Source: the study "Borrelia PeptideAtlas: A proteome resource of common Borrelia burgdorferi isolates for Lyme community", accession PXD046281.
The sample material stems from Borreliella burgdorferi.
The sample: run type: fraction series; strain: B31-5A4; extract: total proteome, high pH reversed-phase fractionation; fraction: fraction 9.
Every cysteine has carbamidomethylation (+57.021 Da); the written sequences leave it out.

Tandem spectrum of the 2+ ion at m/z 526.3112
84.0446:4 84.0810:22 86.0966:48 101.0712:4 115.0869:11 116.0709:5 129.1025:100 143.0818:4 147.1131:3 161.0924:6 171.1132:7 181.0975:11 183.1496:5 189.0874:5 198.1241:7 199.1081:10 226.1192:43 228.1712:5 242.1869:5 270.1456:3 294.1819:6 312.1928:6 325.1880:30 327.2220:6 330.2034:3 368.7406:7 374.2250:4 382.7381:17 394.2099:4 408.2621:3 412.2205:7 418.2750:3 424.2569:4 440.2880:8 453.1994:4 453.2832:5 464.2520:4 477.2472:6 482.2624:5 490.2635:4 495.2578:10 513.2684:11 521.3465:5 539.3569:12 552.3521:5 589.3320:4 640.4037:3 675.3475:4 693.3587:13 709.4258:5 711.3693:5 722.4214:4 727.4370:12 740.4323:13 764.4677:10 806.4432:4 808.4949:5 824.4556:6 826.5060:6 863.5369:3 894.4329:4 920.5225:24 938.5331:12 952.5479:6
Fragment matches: 147.1131: y1 +K, 808.4949: y7, 693.3587: b6, 806.4432: b7 +I, 129.1025: y1-H2O, 228.1712: y2-H2O, 226.1192: b2-H2O, 675.3475: b6-H2O, 84.0810: imm. K-NH3, 86.0966: imm. L/I
Candidate peptides:
1. KN[Deamidated]FSKSIVK (confidence 0.99)
Modified residues: deamidation on N2 | Elemental formula: C48H82N12O14 | Monoisotopic mass: 1050.6073 Da | Precursor mass error: +0.5 ppm | Share of listed intensity explained: 39% | Backbone bonds with an ion: 4 of 8 | Observed mass: 1050.608 Da